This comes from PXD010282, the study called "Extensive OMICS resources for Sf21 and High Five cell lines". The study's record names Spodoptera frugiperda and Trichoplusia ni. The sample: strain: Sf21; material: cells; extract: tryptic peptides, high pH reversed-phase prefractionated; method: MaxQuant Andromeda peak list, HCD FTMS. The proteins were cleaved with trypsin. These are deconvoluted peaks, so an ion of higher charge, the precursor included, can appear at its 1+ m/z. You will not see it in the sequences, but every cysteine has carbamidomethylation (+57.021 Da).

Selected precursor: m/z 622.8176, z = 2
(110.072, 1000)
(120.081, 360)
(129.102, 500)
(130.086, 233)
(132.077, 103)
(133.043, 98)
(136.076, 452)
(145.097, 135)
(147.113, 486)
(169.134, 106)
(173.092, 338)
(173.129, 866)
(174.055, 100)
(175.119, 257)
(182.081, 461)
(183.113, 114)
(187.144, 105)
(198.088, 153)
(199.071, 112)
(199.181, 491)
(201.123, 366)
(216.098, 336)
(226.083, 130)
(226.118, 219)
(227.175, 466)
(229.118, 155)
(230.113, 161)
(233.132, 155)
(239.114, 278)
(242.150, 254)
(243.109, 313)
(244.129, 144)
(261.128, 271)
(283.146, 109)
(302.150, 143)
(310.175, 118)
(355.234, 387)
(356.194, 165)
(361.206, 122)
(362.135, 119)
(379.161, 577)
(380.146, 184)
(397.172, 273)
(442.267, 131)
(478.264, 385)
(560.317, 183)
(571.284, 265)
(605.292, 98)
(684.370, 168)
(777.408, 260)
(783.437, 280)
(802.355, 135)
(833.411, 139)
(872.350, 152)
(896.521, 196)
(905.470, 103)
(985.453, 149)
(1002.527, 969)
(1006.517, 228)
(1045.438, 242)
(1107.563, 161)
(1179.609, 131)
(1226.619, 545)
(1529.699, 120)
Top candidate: HTAEFGDNLLK, probability 0.99
Formula: C55H85N15O18
Monoisotopic mass: 1243.6197 Da
Share of listed intensity explained: 20%
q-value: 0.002
Observed mass: 1243.621 Da
Labelled peaks: 110.072 (imm H), 129.102 (y1-H2O), 147.113 (y1), 120.081 (imm F), 239.114 (b2), 130.086 (y1-NH3), 1006.517 (y9), 1107.563 (y10), 872.350 (b8)